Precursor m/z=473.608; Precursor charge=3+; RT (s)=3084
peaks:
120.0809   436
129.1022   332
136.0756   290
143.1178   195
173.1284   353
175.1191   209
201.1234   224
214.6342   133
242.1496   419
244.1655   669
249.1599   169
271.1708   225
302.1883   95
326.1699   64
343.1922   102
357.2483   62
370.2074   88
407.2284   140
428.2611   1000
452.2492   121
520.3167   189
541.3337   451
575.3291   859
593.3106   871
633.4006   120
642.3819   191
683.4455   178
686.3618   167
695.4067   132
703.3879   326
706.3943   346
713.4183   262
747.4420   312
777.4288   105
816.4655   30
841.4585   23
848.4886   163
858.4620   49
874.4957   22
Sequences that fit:
* K[+42.0470]MFSGLATPSLPK 85%
* anything else 15%
Mods: trimethylation on K1 | Molecular formula: C66H111N15O17S | Cleavages seen: 7 of 12 | Source protein: Protein Wiz (Wiz, O88286) | Location: 1195-1207 | Measured neutral mass: 1417.802 Da | Residues the ladder does not order: K1-M2, F3-G5, P9-S10, P12-K13
Identified fragments: y2 244.17; y3 357.25; y5 541.33; y5^2 271.17; y6 642.38; y7 713.42; b2 302.19; b5 593.31; b6 706.39; b7 777.43; y1-H2O 129.10; y7-H2O 695.41; GLA internal 242.15; imm. F 120.08

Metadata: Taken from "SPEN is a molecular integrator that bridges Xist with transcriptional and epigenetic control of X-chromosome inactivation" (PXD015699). The sample was taken from Mus musculus. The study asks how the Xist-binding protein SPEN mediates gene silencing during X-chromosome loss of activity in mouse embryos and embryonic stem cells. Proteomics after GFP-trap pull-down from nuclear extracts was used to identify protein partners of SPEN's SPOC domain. The protease used was trypsin. MS instrument: Q Exactive HF-X | fragmentation: HCD.